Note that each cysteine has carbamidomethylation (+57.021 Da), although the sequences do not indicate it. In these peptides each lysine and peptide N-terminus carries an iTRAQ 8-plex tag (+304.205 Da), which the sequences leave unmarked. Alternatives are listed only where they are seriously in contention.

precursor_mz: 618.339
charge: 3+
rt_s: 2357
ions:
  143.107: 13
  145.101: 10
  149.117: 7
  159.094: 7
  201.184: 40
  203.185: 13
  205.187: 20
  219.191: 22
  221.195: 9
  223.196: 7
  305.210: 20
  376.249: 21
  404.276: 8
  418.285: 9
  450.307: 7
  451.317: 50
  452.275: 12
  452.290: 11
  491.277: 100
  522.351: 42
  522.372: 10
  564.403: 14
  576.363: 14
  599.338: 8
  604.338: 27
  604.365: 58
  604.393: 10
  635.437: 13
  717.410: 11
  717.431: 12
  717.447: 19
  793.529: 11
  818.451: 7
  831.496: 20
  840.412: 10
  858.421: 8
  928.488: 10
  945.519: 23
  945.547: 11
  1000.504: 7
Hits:
- FFGDSAASMAIK 0.99
Modified residues: only the fixed ones
Chemical formula: C70[13C]14H133N19[15N]2O23S
Theoretical neutral mass: 1852.0014 Da
Bond coverage: 7 of 11
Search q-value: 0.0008
Protein's organism: Felis catus
Peak annotations: cleaved tag at 305.21 | y1 at 451.32 | b1 at 452.28 | y2 at 564.40 | b2 at 599.34 | y3 at 635.44 | b5-H2O at 840.41 | b5 at 858.42 | b7 at 1000.50

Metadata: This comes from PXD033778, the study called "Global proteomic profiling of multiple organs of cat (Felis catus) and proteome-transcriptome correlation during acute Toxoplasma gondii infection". The material is from Felis catus. Conditions of this sample: time: 7 days post-infection. The sample was digested using trypsin. The measurements were made on TripleTOF 5600.